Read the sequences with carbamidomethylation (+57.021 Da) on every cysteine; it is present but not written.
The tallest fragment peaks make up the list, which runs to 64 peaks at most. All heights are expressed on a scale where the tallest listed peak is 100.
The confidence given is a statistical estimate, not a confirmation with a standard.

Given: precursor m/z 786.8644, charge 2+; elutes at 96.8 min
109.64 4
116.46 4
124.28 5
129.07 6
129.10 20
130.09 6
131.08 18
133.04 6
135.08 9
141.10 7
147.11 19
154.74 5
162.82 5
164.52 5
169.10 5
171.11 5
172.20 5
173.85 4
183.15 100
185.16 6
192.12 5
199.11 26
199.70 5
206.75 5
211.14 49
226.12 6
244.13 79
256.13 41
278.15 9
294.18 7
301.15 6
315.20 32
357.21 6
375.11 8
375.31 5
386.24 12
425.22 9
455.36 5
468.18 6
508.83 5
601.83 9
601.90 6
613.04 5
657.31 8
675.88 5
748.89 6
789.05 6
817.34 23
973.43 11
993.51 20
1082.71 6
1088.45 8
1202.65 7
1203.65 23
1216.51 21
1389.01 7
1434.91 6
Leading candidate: SGVLGADGVCMTFMK, probability 99%
Mods: only the fixed ones
Theoretical neutral mass: 1571.7146 Da
Intensity explained: 31%
Cleavages seen: 9 of 14
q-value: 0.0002
Species: Mus musculus
Order not fixed by the main ion series: S1-V3, G5-A6, G8-V9, M11-T12
Ions assigned:
- b(3), 244.13
- y(6), 817.34
- y(11), 1216.51
- y(1)-H2O, 129.10
- y(1), 147.11
- y(8), 973.43
- y(2), 278.15
- y(3), 425.22
- y(9), 1088.45
- y(5), 657.31
- b(3)-H2O, 226.12
- y(1)-NH3, 130.09
- imm C(cam), 133.04
- b(4), 357.21

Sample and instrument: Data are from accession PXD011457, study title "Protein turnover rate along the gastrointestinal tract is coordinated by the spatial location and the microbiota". The sample analysed here came from Mus musculus. Recorded for this sample: fraction: SAX fraction pH 11. Digestion protease: trypsin. Precursors were fragmented using HCD.